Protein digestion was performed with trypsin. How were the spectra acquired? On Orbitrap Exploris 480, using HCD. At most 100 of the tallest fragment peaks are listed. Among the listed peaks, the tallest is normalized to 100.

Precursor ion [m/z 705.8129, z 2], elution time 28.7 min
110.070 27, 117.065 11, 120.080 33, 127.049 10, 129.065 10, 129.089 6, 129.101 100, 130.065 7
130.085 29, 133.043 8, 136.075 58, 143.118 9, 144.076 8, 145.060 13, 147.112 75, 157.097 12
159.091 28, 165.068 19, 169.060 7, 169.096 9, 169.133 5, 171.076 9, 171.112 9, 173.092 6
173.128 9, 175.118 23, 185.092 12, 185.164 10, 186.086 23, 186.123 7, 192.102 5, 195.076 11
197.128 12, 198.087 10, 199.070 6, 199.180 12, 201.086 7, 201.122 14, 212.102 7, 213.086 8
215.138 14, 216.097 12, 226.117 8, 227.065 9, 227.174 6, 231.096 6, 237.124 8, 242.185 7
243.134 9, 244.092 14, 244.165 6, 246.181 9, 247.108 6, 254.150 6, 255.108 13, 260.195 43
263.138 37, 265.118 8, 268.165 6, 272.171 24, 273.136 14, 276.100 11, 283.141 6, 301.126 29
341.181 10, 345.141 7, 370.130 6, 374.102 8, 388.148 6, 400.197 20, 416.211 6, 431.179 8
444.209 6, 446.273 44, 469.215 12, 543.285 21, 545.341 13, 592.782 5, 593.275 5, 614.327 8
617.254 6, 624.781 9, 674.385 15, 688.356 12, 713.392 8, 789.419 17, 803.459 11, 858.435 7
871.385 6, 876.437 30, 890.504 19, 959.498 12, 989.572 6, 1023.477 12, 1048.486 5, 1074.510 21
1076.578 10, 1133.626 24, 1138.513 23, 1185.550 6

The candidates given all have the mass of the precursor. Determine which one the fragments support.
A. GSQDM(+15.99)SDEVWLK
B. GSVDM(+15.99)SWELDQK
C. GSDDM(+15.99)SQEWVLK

GSQDM(+15.99)SDEVWLK (A). Count of matched b and y ions: 11 for A, 2 for B and 5 for C.

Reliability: 99%
Assigned peaks:
a2: 117.065
b2-H2O: 127.049
y1-H2O: 129.101
y1-NH3: 130.085
b2: 145.060
y1: 147.112
imm W: 159.091
y2-H2O: 242.185
b3-H2O: 255.108
y2: 260.195
b4-H2O: 370.130
b4: 388.148
y3: 446.273
y4: 545.341
y10-H2O++: 624.781
y5: 674.385
y6: 789.419
y7-H2O: 858.435
y7: 876.437
y8: 1023.477
y9-CH4SO: 1074.510
y9: 1138.513